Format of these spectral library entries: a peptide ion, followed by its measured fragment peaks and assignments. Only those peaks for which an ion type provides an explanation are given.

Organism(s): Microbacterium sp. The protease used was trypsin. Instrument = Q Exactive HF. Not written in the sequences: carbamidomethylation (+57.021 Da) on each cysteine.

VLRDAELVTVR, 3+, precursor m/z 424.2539
MZ:102.055, int:172, assignment:Imm-E; MZ:173.129, int:108, assignment:VT-CO internal; MZ:175.119, int:702, assignment:y1; MZ:185.165, int:279, assignment:a2; MZ:201.124, int:119, assignment:VT internal;
MZ:274.189, int:128, assignment:y2; MZ:375.235, int:999, assignment:y3; MZ:474.307, int:608, assignment:y4; MZ:587.392, int:142, assignment:y5; MZ:684.367, int:554, assignment:b6;
MZ:797.447, int:290, assignment:b7
How sure: 99%

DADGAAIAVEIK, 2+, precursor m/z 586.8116
MZ:84.045, int:182, assignment:Imm-E-H2O; MZ:84.082, int:127, assignment:Imm-K-NH3; MZ:86.097, int:418, assignment:Imm-L/I; MZ:88.040, int:135, assignment:a1; MZ:101.071, int:149, assignment:GA-CO internal;
MZ:102.055, int:129, assignment:Imm-E; MZ:129.066, int:60, assignment:GA internal; MZ:129.102, int:289, assignment:y1-H2O; MZ:130.086, int:99, assignment:y1-NH3; MZ:147.113, int:151, assignment:y1;
MZ:159.077, int:999, assignment:a2; MZ:171.113, int:107, assignment:AV internal; MZ:173.056, int:116, assignment:DG internal; MZ:185.129, int:38, assignment:AI internal; MZ:187.072, int:709, assignment:b2;
MZ:200.103, int:46, assignment:GAA internal; MZ:229.118, int:36, assignment:VE internal; MZ:244.093, int:199, assignment:ADG internal; MZ:256.165, int:31, assignment:AAI internal; MZ:260.197, int:193, assignment:y2;
MZ:300.156, int:133, assignment:AVE internal; MZ:302.098, int:112, assignment:b3; MZ:315.130, int:164, assignment:ADGA internal; MZ:359.120, int:98, assignment:b4; MZ:371.232, int:58, assignment:y3-H2O;
MZ:389.238, int:121, assignment:y3; MZ:413.241, int:48, assignment:IAVE internal; MZ:430.157, int:52, assignment:b5; MZ:488.308, int:136, assignment:y4; MZ:501.196, int:57, assignment:b6;
MZ:559.345, int:294, assignment:y5; MZ:672.430, int:239, assignment:y6; MZ:743.469, int:382, assignment:y7; MZ:814.500, int:45, assignment:y8; MZ:871.523, int:177, assignment:y9;
MZ:986.551, int:167, assignment:y10
How sure: 99%

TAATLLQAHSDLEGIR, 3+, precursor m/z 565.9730
MZ:143.081, int:20, assignment:AA internal; MZ:143.118, int:19, assignment:GI-CO internal; MZ:145.097, int:999, assignment:a2; MZ:155.082, int:48, assignment:b2-H2O; MZ:158.092, int:26, assignment:y1-NH3;
MZ:171.114, int:22, assignment:GI internal; MZ:173.092, int:674, assignment:b2; MZ:175.119, int:172, assignment:y1; MZ:181.108, int:27, assignment:AH-CO internal; MZ:187.144, int:107, assignment:TL-CO internal;
MZ:197.129, int:19, assignment:TL-H2O internal; MZ:200.103, int:16, assignment:QA internal; MZ:201.123, int:44, assignment:DL-CO internal; MZ:209.104, int:19, assignment:AH internal; MZ:215.139, int:91, assignment:TL internal;
MZ:226.120, int:23, assignment:b3-H2O; MZ:229.119, int:21, assignment:DL internal; MZ:242.149, int:67, assignment:LQ internal; MZ:244.129, int:96, assignment:b3; MZ:268.166, int:172, assignment:ATL-H2O internal;
MZ:286.177, int:68, assignment:ATL internal; MZ:313.185, int:17, assignment:LQA internal; MZ:345.181, int:18, assignment:b4; MZ:345.226, int:72, assignment:y3; MZ:355.234, int:19, assignment:LLQ internal;
MZ:399.263, int:26, assignment:ATLL internal; MZ:474.271, int:17, assignment:y4; MZ:587.355, int:86, assignment:y5; MZ:702.380, int:29, assignment:y6; MZ:789.411, int:141, assignment:y7;
MZ:926.470, int:168, assignment:y8; MZ:997.508, int:165, assignment:y9; MZ:1125.571, int:90, assignment:y10; MZ:1238.642, int:22, assignment:y11
How sure: 99%

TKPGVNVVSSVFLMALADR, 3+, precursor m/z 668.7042
MZ:175.118, int:825, assignment:y1; MZ:230.151, int:144, assignment:b2; MZ:290.147, int:117, assignment:y2; MZ:361.183, int:425, assignment:y3; MZ:474.265, int:454, assignment:y4;
MZ:545.303, int:999, assignment:y5; MZ:676.344, int:838, assignment:y6; MZ:696.400, int:130, assignment:b7; MZ:789.427, int:437, assignment:y7; MZ:936.498, int:597, assignment:y8;
MZ:1209.618, int:110, assignment:y11; MZ:1215.656, int:110, assignment:b12
How sure: 99%